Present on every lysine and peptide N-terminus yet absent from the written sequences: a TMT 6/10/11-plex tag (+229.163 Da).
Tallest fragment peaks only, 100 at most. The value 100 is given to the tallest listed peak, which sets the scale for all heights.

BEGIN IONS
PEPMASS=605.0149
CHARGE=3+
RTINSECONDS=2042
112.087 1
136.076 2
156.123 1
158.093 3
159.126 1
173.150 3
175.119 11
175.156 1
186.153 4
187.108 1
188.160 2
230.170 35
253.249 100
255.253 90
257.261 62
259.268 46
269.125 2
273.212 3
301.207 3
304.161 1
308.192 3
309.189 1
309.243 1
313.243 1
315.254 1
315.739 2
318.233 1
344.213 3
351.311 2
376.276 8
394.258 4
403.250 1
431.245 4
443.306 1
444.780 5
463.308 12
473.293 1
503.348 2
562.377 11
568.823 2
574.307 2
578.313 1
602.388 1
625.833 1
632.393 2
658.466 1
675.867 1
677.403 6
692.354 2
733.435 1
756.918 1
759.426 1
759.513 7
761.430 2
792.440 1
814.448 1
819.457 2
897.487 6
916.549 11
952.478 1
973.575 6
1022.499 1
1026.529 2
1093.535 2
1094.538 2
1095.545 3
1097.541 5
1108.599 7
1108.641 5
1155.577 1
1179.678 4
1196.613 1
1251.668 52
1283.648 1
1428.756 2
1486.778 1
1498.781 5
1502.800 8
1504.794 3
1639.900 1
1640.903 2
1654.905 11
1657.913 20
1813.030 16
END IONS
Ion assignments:
376.276 y1
463.308 y2
562.377 y3
677.403 y4
897.487 y6
1026.529 y7
1155.577 y8
756.918 y9++
301.207 b1
658.466 b2
394.258 b3++
916.549 b4
973.575 b5
568.823 b6++
1251.668 b7
675.867 b8++
273.212 a1
759.513 a3
1813.030 prec
136.076 imm. Y
230.170 cleaved tag
Plausible peptides:
1. AKEEGYDVSK (prob. 99%)
Molecular formula: C72[13C]12H136N15[15N]3O25
Cleavages seen: 9 of 9
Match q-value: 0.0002
Protein match: Lipocalin/cytosolic fatty-acid binding domain-containing protein (KIW84_040233, A0A9D4X6I8)
Taxon: Pisum sativum
Measured neutral mass: 1812.023 Da
Order not shown by the fragments: none

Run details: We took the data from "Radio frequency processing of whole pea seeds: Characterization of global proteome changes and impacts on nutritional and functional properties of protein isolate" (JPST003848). Sample organism: Lathyrus oleraceus subsp. oleraceus. Sample conditions: material: seed protein isolate. The protease here was trypsin. Which instrument? Q Exactive.